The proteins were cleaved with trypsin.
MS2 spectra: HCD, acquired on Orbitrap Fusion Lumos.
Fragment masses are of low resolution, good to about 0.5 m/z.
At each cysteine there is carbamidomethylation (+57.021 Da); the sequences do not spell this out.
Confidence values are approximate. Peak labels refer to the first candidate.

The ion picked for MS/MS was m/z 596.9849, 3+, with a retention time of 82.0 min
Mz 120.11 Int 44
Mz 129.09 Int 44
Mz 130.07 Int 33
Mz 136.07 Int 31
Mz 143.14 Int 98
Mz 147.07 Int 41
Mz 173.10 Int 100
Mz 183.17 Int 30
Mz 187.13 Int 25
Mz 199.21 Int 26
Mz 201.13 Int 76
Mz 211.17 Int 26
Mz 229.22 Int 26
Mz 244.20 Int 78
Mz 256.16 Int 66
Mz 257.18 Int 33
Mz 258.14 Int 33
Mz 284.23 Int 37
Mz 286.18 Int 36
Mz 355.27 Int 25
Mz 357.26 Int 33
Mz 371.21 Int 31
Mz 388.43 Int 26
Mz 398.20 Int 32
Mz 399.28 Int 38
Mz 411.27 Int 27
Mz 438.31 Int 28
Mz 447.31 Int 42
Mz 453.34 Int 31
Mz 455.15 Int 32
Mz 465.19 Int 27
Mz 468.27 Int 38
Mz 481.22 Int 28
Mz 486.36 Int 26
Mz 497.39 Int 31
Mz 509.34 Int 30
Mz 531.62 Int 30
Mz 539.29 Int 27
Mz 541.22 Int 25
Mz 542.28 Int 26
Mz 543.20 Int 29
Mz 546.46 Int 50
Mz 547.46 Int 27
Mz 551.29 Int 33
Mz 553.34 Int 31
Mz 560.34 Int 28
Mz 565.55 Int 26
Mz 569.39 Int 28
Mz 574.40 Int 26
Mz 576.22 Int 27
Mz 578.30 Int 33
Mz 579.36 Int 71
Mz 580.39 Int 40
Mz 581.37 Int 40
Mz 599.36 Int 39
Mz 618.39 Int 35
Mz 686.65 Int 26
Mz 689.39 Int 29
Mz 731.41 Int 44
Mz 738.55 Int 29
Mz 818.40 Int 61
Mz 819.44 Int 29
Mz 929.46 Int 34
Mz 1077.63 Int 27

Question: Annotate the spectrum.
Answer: 147.07 (y1 +K); 618.39 (y5); 731.41 (y6 +L); 818.40 (y7 +S); 1077.63 (y9 +MQ); 539.29 (y9 2+); 738.55 (y13 2+); 201.13 (b2 +SI); 599.36 (b6); 129.09 (y1-H2O); 183.17 (b2-H2O); 411.27 (b4-H2O); 468.27 (b5-H2O); 173.10 (a2); 286.18 (a3); 486.36 (b5 or b9 2+); 819.44 (y7 13C)

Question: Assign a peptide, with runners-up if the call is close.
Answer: SIIDGILMQSLDDLQK
Assignment confidence: 0.99

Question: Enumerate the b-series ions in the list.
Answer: b2 and b6.

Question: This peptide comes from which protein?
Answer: Tektin (A0A913Y4G8), residues 240 to 255.

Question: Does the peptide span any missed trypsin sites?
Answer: The peptide contains none.